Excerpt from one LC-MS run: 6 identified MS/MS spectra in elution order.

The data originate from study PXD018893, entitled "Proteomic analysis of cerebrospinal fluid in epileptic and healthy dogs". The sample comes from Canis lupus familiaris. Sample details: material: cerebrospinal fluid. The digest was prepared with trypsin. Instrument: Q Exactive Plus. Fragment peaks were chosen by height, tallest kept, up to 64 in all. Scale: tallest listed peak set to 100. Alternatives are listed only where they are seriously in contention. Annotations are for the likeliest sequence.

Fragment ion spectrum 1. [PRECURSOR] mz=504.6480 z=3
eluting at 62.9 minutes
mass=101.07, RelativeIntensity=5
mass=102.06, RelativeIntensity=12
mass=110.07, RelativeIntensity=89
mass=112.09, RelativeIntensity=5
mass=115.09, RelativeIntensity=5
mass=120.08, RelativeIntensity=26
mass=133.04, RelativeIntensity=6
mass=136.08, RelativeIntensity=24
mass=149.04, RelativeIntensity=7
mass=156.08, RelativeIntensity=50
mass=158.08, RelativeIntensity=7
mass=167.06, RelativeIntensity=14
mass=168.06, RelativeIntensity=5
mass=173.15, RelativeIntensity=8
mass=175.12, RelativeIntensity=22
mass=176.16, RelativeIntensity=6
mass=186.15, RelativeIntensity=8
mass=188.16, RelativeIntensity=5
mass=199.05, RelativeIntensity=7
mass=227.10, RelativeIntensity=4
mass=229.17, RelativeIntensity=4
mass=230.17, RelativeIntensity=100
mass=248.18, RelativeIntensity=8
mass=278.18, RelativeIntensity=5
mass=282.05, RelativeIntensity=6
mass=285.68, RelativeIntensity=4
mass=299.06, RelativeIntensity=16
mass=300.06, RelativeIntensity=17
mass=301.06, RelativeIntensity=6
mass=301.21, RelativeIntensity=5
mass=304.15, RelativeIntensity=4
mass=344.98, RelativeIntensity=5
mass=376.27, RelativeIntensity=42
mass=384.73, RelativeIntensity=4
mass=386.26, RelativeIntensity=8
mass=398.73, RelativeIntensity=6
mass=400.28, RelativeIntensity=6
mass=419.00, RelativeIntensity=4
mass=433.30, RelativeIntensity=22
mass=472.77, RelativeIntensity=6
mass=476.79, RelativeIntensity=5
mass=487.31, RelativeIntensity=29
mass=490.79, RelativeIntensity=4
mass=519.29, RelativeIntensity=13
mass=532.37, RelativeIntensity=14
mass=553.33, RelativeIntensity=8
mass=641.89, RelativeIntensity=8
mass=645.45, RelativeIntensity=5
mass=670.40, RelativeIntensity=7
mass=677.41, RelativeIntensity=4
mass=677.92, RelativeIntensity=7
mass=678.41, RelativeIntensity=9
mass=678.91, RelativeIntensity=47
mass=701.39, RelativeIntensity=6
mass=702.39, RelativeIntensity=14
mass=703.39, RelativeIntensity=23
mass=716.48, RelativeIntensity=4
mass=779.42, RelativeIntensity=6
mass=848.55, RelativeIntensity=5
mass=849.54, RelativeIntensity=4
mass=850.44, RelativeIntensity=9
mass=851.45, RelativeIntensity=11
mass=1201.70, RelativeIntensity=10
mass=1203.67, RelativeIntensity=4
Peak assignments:
376.27: y1
433.30: y2
532.37: y3
645.45: y4
716.48: y5
285.68: b3²⁺
398.73: b5²⁺
490.79: b7²⁺
553.33: b3-NH3
779.42: b5-NH3
386.26: a2
102.06: immonium E
112.09: immonium R-NH3
230.17: tag ion
Top candidate: (tmt)-PSRPEALVGK(tmt)
Assignment confidence: 90%
Mods: a TMT 6/10/11-plex tag on the N-terminus and a TMT 6/10/11-plex tag on K10
Calculated monoisotopic mass: 1510.9237 Da
Explained intensity: 28%
Protein match: Complement C3 (C3, A0A8C0Z608)
Neutral mass: 1510.922 Da
Residues whose order the peaks leave open: P1-R3, P4-E5

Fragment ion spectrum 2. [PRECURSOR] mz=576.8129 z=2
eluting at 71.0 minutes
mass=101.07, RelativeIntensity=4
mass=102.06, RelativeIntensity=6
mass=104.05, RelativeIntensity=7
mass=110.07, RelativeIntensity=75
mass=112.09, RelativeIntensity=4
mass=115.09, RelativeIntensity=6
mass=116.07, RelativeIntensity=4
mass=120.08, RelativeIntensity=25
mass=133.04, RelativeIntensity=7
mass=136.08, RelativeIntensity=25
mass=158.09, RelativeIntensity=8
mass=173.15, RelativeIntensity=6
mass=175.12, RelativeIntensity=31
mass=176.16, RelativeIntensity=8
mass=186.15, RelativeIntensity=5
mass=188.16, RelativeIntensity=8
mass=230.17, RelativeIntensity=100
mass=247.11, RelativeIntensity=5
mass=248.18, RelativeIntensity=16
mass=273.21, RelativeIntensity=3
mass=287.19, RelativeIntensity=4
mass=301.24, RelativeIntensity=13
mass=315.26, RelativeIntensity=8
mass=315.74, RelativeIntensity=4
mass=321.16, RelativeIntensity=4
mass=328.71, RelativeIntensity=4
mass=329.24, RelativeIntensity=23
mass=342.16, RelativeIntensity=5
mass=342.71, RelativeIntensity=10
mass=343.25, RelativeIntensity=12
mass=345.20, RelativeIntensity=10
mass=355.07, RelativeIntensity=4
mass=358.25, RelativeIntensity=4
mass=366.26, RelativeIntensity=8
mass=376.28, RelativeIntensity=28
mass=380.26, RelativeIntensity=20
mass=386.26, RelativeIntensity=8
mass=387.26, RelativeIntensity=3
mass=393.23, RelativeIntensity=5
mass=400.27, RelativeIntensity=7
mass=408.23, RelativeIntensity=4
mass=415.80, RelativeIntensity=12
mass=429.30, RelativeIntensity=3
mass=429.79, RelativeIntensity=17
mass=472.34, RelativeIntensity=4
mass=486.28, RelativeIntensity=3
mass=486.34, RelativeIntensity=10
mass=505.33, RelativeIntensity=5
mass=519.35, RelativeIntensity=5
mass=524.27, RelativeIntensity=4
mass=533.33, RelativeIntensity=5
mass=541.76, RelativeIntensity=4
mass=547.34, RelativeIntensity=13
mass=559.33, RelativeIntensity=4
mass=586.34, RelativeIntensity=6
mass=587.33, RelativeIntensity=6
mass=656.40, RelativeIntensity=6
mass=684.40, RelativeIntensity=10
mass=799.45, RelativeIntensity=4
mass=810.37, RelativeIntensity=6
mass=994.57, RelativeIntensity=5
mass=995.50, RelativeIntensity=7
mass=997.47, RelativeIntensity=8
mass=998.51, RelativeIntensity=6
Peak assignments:
175.12: y1
810.37: y6
343.25: b1
400.27: b2
547.34: b3
684.40: b4
342.71: b4²⁺
408.23: b5²⁺
158.09: y1-NH3
321.16: y2-NH3
315.26: a1
519.35: a3
342.16: int(GFH)
104.05: immonium M
110.07: immonium H
112.09: immonium R-NH3
120.08: immonium F
136.08: immonium Y
230.17: tag ion
Top candidate: (tmt)-LGFHMYR
Assignment confidence: 95%
Mods: a TMT 6/10/11-plex tag on the N-terminus
Calculated monoisotopic mass: 1151.6113 Da
Explained intensity: 52%
Neutral mass: 1151.611 Da
Residues whose order the peaks leave open: none

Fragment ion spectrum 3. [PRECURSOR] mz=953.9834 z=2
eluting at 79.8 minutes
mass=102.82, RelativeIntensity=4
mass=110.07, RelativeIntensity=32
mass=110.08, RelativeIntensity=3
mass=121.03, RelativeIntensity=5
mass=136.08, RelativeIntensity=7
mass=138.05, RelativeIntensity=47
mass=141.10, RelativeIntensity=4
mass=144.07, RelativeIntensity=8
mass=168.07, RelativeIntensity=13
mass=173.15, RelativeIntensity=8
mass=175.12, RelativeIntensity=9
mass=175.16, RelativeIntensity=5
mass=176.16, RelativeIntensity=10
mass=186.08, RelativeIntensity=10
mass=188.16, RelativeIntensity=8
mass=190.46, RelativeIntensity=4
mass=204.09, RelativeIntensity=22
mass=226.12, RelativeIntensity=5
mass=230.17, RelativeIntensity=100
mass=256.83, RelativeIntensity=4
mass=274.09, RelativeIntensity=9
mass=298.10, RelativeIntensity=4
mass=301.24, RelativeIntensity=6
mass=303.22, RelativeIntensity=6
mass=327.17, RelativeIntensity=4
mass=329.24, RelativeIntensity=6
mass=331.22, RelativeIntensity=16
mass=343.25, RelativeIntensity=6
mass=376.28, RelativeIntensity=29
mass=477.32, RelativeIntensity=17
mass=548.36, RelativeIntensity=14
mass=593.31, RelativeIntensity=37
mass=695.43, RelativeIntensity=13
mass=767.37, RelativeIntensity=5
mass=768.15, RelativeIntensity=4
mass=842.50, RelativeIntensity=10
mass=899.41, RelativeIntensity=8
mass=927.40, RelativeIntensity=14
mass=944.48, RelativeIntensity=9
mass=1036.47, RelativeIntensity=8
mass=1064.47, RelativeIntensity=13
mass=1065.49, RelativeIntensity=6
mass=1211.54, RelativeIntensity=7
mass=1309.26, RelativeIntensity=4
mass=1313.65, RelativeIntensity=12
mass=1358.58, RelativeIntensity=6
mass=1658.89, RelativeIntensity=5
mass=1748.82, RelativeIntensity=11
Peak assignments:
376.28: y1
477.32: y2
548.36: y3
695.43: y4
842.50: y5
1313.65: y9
331.22: b1
593.31: b3
767.37: b5
927.40: b6
1064.47: b7
1211.54: b8
1358.58: b9
303.22: a1
899.41: a6
1036.47: a7
944.48: prec-H2O²⁺
110.07: immonium H
230.17: tag ion
Top candidate: (tmt)-TFDSSC(cam)HFFATK(tmt) isolated at M+1
Assignment confidence: 99%
Mods: a TMT 6/10/11-plex tag on the N-terminus, carbamidomethylation on C6 and a TMT 6/10/11-plex tag on K12
Calculated monoisotopic mass: 1904.9497 Da
Explained intensity: 60%
Protein match: SPARC (SPARC, A0A8C0QBE3)
Neutral mass: 1905.952 Da (M+1 peak)
Residues whose order the peaks leave open: F2-D3

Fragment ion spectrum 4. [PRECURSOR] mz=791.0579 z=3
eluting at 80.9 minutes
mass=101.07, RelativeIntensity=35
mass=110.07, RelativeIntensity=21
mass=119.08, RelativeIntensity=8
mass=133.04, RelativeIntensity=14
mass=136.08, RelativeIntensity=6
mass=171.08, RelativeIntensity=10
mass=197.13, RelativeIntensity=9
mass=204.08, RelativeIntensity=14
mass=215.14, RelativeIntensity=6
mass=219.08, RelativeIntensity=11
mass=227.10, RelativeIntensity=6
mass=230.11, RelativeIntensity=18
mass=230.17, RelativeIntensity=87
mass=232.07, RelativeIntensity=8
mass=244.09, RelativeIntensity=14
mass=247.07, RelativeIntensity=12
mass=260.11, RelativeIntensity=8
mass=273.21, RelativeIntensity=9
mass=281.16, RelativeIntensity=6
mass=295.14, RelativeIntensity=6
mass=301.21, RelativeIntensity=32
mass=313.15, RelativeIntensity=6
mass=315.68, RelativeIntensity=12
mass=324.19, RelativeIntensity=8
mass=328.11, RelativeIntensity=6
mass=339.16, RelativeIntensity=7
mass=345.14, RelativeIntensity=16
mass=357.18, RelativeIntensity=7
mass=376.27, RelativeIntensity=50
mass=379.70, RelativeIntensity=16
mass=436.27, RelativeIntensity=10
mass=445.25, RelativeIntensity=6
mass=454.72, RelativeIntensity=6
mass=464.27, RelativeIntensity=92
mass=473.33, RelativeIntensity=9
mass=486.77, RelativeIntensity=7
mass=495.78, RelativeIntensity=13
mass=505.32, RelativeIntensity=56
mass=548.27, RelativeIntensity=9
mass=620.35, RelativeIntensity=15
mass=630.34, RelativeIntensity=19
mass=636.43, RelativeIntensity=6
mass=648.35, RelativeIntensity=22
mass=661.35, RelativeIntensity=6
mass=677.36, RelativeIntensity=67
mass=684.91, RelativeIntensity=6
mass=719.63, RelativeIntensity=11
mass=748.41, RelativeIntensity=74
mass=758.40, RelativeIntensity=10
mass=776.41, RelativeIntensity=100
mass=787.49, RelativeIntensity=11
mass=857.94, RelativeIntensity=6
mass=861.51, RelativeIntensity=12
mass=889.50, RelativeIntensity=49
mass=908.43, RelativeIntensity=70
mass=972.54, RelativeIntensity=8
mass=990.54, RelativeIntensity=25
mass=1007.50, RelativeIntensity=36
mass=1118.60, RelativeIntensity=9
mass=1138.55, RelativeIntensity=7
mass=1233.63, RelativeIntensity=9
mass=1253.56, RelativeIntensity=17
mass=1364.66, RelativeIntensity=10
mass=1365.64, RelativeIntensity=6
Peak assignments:
376.27: y1
505.32: y2
620.35: y3
677.36: y4
748.41: y5
908.43: y6
454.72: y6²⁺
1007.50: y7
1253.56: y9
301.21: b1
464.27: b2
648.35: b4
776.41: b5
889.50: b6
990.54: b7
1118.60: b8
1233.63: b9
1364.66: b10
630.34: b4-H2O
758.40: b5-H2O
972.54: b7-H2O
273.21: a1
436.27: a2
861.51: a6
197.13: int(IT-H2O)
204.08: int(C(cam)A-CO)
215.14: int(IT)
219.08: int(N(deam)M-CO)
230.11: int(TQ)
232.07: int(C(cam)A)
244.09: int(QN(deam))
247.07: int(N(deam)M)
260.11: int(VC(cam))
295.14: int(PSQ-H2O)
313.15: int(PSQ)
345.14: int(TQN(deam))
101.07: immonium Q
133.04: immonium C(cam)
136.08: immonium Y
230.17: tag ion
Top candidate: (tmt)-AYPSQITQN(deam)MVC(cam)AGDEK(tmt)
Assignment confidence: 98%
Mods: a TMT 6/10/11-plex tag on the N-terminus, deamidation on N9, carbamidomethylation on C12 and a TMT 6/10/11-plex tag on K17
Calculated monoisotopic mass: 2370.1601 Da
Explained intensity: 84%
Neutral mass: 2370.152 Da
Residues whose order the peaks leave open: P3-S4

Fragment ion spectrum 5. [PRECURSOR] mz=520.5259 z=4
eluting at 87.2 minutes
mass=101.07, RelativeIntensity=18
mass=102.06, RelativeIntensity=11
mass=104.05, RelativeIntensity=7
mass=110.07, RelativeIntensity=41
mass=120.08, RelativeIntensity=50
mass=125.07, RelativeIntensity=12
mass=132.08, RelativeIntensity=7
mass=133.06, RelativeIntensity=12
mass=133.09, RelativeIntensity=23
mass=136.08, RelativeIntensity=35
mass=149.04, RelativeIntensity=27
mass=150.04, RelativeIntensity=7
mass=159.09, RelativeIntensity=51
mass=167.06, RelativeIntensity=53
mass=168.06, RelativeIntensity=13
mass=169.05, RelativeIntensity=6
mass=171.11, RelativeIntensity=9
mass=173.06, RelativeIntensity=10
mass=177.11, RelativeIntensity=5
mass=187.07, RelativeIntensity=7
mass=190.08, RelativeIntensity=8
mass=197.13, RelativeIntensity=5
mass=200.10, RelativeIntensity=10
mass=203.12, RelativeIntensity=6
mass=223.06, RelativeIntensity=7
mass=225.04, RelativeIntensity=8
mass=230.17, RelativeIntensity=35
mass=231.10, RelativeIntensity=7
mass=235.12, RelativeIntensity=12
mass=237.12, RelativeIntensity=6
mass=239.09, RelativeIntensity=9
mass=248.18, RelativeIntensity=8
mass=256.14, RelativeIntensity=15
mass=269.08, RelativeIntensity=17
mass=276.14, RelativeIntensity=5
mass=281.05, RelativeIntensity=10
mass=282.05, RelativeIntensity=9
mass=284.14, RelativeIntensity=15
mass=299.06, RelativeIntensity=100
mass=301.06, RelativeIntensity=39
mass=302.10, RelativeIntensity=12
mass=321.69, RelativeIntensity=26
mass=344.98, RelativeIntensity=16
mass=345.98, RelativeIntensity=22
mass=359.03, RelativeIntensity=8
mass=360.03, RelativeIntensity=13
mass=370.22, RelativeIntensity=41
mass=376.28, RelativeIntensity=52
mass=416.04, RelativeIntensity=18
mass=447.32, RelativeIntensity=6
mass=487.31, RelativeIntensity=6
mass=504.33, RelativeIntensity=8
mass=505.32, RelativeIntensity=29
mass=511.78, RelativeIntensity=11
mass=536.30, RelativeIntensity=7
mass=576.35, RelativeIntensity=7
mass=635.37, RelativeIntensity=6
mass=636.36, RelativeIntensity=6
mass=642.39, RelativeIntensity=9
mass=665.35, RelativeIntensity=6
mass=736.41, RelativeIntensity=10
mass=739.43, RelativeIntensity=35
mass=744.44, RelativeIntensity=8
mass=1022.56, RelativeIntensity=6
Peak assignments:
376.28: y1
505.32: y2
321.69: y3²⁺
739.43: y4
370.22: y4²⁺
1022.56: y6
511.78: y6²⁺
171.11: b2
487.31: y2-H2O
101.07: immonium Q
102.06: immonium E
110.07: immonium H
159.09: immonium W
230.17: tag ion
Top candidate: LGAQATWTEVPWPHEK(tmt)
Assignment confidence: 90%
Mods: a TMT 6/10/11-plex tag on K16
Calculated monoisotopic mass: 2078.0788 Da
Explained intensity: 34%
Protein match: Hemopexin (HPX, A0A8C0T7L3)
Neutral mass: 2078.074 Da
Residues whose order the peaks leave open: L1-G2, A3-V10, P11-W12

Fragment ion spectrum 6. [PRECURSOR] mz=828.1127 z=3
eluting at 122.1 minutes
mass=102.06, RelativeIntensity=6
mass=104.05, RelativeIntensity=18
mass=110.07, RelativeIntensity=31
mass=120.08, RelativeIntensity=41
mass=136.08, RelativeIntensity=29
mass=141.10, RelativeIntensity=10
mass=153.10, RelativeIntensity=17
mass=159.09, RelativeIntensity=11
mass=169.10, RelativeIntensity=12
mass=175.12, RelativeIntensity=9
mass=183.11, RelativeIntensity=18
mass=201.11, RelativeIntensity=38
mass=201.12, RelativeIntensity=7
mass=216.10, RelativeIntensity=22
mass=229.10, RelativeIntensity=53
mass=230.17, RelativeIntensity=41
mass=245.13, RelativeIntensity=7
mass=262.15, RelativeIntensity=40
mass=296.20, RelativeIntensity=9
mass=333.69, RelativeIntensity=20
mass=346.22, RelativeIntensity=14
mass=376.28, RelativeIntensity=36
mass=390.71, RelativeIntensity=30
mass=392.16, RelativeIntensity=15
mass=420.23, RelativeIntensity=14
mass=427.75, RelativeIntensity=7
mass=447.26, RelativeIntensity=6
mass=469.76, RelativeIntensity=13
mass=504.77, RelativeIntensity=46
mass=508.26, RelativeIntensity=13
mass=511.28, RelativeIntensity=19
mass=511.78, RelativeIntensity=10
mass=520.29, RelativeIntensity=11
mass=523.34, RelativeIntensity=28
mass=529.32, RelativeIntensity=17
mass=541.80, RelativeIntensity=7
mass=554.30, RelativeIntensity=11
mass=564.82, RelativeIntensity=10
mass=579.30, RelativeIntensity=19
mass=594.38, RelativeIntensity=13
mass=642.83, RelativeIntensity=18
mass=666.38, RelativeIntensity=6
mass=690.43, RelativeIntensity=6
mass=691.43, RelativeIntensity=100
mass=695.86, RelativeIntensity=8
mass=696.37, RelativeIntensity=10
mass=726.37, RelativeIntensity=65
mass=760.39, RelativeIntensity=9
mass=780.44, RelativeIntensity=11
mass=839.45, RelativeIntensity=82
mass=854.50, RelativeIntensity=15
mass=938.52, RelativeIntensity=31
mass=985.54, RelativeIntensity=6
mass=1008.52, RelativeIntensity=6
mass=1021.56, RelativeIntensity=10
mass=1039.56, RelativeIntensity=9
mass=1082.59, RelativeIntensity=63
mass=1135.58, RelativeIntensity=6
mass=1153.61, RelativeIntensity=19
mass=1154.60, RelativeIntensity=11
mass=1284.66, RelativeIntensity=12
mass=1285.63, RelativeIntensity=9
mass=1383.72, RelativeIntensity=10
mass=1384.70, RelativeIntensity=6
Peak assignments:
376.28: y1
523.34: y2
594.38: y3
691.43: y4
346.22: y4²⁺
854.50: y5
427.75: y5²⁺
985.54: y6
1082.59: y7
541.80: y7²⁺
508.26: b2
579.30: b3
726.37: b4
839.45: b5
938.52: b6
1153.61: b8
1021.56: b7-H2O
141.10: int(PA-CO)
169.10: int(PA)
183.11: int(VT-H2O)
201.11: int(PM-CO)
201.12: int(VT)
216.10: int(TN)
229.10: int(PM)
392.16: int(PMY)
104.05: immonium M
120.08: immonium F
136.08: immonium Y
230.17: tag ion
Top candidate: (tmt)-YDAFLVTNM(ox)VPMYPAFK(tmt) isolated at M+1
Assignment confidence: 85%
Mods: a TMT 6/10/11-plex tag on the N-terminus, oxidation on M9 and a TMT 6/10/11-plex tag on K17
Calculated monoisotopic mass: 2480.2890 Da
Explained intensity: 64%
Protein match: Autotaxin (ENPP2, A0A8C0YTW1)
Neutral mass: 2481.316 Da (M+1 peak)
Residues whose order the peaks leave open: Y1-D2, T7-N8, M9-V10